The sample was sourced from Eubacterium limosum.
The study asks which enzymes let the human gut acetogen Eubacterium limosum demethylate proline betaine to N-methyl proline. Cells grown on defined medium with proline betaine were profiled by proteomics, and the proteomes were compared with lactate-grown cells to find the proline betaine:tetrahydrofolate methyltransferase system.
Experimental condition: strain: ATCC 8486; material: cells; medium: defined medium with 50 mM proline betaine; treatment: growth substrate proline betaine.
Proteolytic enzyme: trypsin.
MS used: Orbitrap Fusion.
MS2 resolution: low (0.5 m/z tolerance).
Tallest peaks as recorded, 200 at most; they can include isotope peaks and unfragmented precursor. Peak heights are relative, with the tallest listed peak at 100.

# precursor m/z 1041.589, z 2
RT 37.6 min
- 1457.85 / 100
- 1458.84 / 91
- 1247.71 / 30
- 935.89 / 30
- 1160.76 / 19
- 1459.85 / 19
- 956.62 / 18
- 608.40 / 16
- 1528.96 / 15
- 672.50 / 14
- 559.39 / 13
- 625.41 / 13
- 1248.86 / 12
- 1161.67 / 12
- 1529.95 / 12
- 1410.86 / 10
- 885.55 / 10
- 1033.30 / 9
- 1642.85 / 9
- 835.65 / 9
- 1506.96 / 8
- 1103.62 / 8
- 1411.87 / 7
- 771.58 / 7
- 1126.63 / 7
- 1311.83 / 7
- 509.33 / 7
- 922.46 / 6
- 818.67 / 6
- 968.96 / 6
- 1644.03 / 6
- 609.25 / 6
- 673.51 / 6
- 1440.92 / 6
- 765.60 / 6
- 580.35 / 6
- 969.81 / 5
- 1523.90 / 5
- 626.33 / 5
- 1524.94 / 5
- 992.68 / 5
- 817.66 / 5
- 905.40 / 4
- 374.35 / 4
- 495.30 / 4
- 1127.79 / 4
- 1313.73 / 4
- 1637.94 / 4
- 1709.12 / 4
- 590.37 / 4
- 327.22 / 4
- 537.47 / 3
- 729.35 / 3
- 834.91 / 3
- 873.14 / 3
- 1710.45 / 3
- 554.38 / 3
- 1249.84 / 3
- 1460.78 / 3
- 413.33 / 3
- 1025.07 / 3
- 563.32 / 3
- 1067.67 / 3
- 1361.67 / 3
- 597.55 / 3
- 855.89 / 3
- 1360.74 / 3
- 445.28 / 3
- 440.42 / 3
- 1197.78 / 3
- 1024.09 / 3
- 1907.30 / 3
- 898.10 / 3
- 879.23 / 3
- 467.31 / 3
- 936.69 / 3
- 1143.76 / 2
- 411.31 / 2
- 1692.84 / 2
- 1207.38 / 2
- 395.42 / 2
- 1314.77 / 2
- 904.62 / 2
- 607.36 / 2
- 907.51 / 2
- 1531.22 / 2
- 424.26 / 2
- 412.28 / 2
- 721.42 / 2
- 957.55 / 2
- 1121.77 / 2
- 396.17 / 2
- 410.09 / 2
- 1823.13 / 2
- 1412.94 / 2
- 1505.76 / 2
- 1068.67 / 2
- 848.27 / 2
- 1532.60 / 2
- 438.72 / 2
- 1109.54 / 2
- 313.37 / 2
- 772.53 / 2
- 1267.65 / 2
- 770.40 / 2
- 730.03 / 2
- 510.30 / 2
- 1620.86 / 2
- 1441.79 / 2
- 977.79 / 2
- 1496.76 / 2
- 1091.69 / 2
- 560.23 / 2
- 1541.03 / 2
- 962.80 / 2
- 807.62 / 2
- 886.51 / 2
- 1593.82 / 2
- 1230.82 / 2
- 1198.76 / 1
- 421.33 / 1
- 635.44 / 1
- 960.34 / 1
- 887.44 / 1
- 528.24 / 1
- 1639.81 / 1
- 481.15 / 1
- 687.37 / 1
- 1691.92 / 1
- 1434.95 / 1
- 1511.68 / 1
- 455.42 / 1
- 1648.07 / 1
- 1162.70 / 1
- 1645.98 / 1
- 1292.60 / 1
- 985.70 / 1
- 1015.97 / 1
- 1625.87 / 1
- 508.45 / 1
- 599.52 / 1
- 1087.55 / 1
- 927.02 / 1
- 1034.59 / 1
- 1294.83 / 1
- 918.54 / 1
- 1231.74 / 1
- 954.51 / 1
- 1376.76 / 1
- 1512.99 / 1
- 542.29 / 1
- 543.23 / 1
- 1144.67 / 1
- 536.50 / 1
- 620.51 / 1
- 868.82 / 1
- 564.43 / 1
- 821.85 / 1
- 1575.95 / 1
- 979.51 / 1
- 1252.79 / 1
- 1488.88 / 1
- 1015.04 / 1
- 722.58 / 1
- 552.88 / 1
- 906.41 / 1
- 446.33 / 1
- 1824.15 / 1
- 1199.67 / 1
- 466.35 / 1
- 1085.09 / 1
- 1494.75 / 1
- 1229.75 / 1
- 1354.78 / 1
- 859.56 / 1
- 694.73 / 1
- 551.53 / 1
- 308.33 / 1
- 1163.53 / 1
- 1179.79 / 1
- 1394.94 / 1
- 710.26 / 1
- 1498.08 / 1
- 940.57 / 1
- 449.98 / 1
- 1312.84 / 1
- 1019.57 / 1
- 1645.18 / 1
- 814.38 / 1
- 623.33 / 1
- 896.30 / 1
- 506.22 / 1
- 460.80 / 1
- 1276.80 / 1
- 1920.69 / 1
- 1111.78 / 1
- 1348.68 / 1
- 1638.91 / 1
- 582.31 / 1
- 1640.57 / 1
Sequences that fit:
1) VLGGLNAPISGFANVLNANLK: 99%
PTMs: none; Molecular formula: C94H156N26O27; Calculated monoisotopic mass: 2081.1633 Da; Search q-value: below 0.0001; Species: Eubacterium limosum; Neutral mass: 2081.163 Da
Assignments: 1457.85 y14, 1458.84 y14 isotope, 1247.71 y12, 935.89 y19++, 1160.76 y11, 956.62 y9, 608.40 b7-NH3, 1528.96 y15, 672.50 y6, 559.39 y5, 625.41 b7, 1248.86 y12 isotope, 1161.67 y11 isotope, 1529.95 y15 isotope, 1410.86 b15, 885.55 y8, 1642.85 y16, 835.65 b9, 1506.96 b16-NH3, 1103.62 y10, 1411.87 b15 isotope, 771.58 y7, 1126.63 b12, 1311.83 b14, 922.46 b10, 818.67 b9-NH3, 1644.03 y16 isotope, 609.25 b7-NH3 isotope, 673.51 y6 isotope, 1440.92 y14-NH3, 1523.90 b16, 626.33 b7 isotope, 1524.94 b16 isotope, 817.66 b9-H2O, 374.35 y3, 1127.79 b12 isotope, 1637.94 b17, 1709.12 b18, 327.22 b4, 537.47 b6-NH3, 554.38 b6, 1361.67 y13 isotope, 1360.74 y13, 445.28 y4, 440.42 b5, 1197.78 b13, 1143.76 y11-NH3, 904.62 b10-H2O, 607.36 b7-H2O, 957.55 y9 isotope, 1823.13 b19, 772.53 y7 isotope, 1441.79 y14-NH3 isotope, 560.23 y5 isotope, 886.51 y8 isotope, 1198.76 b13 isotope, 1144.67 y11-NH3 isotope, 446.33 y4 isotope, 1824.15 b19 isotope, 1312.84 b14 isotope, 1638.91 b17 isotope